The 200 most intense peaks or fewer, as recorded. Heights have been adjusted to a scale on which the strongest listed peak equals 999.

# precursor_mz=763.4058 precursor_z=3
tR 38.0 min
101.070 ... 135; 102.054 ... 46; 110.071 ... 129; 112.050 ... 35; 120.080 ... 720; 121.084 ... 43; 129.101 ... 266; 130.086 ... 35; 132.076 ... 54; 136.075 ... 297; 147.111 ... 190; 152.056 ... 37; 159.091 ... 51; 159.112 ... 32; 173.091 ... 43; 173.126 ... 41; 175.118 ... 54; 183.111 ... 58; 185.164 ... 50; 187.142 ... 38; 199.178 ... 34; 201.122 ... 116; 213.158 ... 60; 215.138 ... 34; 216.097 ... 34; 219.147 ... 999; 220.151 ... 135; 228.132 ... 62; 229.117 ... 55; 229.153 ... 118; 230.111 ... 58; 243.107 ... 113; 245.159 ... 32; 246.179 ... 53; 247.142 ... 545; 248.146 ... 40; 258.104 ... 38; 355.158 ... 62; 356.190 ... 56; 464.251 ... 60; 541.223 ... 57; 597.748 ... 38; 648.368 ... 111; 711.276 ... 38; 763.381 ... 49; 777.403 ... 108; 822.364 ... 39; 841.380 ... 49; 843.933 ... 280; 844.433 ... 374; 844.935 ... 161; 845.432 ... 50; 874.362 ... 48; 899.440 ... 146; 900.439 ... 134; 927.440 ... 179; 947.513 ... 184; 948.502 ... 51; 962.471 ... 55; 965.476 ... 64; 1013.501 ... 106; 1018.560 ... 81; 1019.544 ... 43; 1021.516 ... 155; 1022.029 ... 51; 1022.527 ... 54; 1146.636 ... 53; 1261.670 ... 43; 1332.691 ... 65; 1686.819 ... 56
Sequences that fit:
1) FVLNQPEQADKAGLEALSMVK, probability 0.99
Elemental formula: C101H166N26O32S; Share of listed intensity explained: 75%; Protein: PTS system, trehalose-specific IIBC component (VC_0910, Q9KTJ2); Residues whose order the peaks leave open: F1-V2, L3-Q5, P6-A9, G13-L14, A16-L17, S18-M19
Peak labels: 101.070 is Imm-Q, 102.054 is Imm-E, 120.080 is Imm-F, 121.084 is Imm-F M+1, 129.101 is y1-18, 130.086 is y1-17, 147.111 is y1, 173.126 is LS-28 internal, 183.111 is LS-18 internal, 185.164 is VL-28 internal, 201.122 is LS internal, 213.158 is VL internal, 219.147 is a2, 220.151 is a2 M+1, 228.132 is LN internal, 229.153 is y2-17, 230.111 is EQ-28 internal, 243.107 is NQ internal, 246.179 is y2, 247.142 is b2, 248.146 is b2 M+1, 258.104 is EQ internal, 355.158 is QPE internal, 356.190 is LNQ internal, 464.251 is y4, 541.223 is PEQAD internal, 648.368 is y6, 777.403 is y7, 843.933 is y16^2+, 844.433 is y16^2+ M+1, 844.935 is y16^2+ M+2, 845.432 is y16^2+ M+3, 899.440 is y17-17^2+, 947.513 is y9, 1013.501 is b19-17^2+, 1018.560 is y10, 1021.516 is y19^2+, 1146.636 is y11, 1261.670 is y12

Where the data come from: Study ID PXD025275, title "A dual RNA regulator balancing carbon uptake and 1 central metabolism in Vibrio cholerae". Source species: Vibrio cholerae O1 biovar El Tor str. N16961. Conditions of this sample: material: cell lysate immunoprecipitate; genotype: wild type with empty vector control; treatment: anti-FLAG pull-down; medium: LB; time: mid-log phase. Proteolysis: trypsin. Mass spectrometer Q Exactive Plus, fragmentation HCD.